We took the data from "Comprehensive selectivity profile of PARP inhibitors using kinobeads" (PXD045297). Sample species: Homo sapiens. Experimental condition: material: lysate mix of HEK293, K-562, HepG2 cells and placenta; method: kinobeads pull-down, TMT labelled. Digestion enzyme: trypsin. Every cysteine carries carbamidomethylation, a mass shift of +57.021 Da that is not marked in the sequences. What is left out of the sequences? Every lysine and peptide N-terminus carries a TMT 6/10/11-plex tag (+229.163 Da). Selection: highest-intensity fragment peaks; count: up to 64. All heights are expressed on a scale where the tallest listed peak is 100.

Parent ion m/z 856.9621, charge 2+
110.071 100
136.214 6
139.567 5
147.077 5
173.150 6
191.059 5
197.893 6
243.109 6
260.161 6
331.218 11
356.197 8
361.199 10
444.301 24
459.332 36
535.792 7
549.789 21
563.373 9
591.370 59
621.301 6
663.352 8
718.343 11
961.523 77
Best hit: TLFPGTDHINQLQ 0.99
PTMs: only the fixed ones | Calculated mass: 1711.9096 Da | Mass error: +0.0 ppm | Backbone bonds with an ion: 8 of 12 | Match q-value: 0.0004 | Protein: Isoform CSBP1 of Mitogen-activated protein kinase 14 (MAPK14, Q16539-2) | Protein positions: 221-233 | Species: Homo sapiens | Neutral mass: 1711.910 Da
Labelled peaks: 110.071 immonium H, 961.523 b7, 591.370 b3, 444.301 b2, 549.789 b8++, 331.218 b1, 563.373 a3, 663.352 b10++, 621.301 int. PGTDHI, 260.161 y2, 243.109 int. NQ, 147.077 y1